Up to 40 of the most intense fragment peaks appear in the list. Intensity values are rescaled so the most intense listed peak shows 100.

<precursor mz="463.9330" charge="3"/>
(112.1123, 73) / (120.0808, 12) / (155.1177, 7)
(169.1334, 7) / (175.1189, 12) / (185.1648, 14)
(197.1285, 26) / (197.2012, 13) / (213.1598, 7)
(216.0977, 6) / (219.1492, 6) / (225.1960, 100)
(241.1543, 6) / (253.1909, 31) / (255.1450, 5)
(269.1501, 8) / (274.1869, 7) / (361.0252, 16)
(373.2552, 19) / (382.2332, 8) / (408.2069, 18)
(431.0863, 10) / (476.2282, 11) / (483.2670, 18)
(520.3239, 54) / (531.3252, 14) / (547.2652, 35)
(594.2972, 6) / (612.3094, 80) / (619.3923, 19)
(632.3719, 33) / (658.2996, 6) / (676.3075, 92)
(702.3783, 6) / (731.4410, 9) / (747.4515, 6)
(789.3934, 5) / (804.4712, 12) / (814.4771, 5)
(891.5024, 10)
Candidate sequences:
#1 IVSGAASGGAVFVVR (0.99)
Modifications: none
Error: -0.3 ppm
Source protein: ABC uptake transporter, substrate-binding protein (NVIE_024150, A0A060HND3)
Position in protein: 130-144
Organism: Nitrososphaera viennensis
Measured neutral mass: 1388.777 Da
Order taken from the database: I1-V2, S3-A6, G9-A10
Peak annotations: y4 (520.32), y5 (619.39), y3 (373.26), a2 (185.16), imm(F) (120.08), y8 (804.47), y1 (175.12), y9 (891.50), b2 (213.16), y2 (274.19), y7 (747.45), int SGA (216.10)

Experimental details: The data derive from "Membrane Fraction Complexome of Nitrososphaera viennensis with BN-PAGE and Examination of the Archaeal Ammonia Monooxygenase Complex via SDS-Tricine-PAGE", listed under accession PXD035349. Biological source: Nitrososphaera viennensis EN76. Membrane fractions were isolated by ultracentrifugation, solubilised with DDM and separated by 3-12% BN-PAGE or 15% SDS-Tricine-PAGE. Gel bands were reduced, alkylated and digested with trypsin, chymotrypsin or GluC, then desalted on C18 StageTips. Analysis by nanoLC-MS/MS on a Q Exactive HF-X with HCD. Sample conditions: strain: EN76; material: membrane fraction; medium: freshwater medium with ammonium chloride and pyruvate; setting: continuous bioreactor culture; extract: n-dodecyl-beta-D-maltoside solubilised membrane proteins, gel bands. Enzymatic digestion was performed using trypsin. Fragment peaks have been charge-reduced to 1+ wherever their charge could be determined.